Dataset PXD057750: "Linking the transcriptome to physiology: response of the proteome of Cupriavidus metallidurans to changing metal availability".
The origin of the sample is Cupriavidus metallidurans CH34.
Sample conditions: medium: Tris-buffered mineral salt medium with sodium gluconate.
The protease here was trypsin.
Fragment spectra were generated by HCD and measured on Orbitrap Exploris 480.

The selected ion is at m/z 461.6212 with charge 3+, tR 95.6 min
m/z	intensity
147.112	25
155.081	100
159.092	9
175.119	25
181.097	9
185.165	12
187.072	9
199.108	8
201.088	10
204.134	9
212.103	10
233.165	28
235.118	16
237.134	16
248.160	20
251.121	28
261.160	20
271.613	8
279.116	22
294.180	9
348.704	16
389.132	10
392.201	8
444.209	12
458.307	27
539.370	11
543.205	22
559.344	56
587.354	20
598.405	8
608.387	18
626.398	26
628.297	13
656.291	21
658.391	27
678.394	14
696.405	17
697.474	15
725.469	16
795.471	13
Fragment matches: [(175.119, "y1 +R"), (458.307, "y4 +AVI"), (587.354, "y5 +E"), (294.180, "y5^2"), (658.391, "y6 +A"), (539.370, "b5"), (626.398, "b6 +S"), (725.469, "b7 +V"), (233.165, "b4-17^2"), (608.387, "b6-18"), (598.405, "a6"), (697.474, "a7")]
Interpretation: RLVLGSVAEAVIR
Posterior probability: 0.99
Elemental formula: C61H111N19O17; Calculated monoisotopic mass: 1381.8405 Da; Error: +0.9 ppm; Matched intensity: 30%; Bond coverage: 6 of 12; From protein: Universal stress protein, UspA family (uspA8, Q1LI08); Protein's organism: Cupriavidus metallidurans; Order not shown by the fragments: R1-G5, A10-I12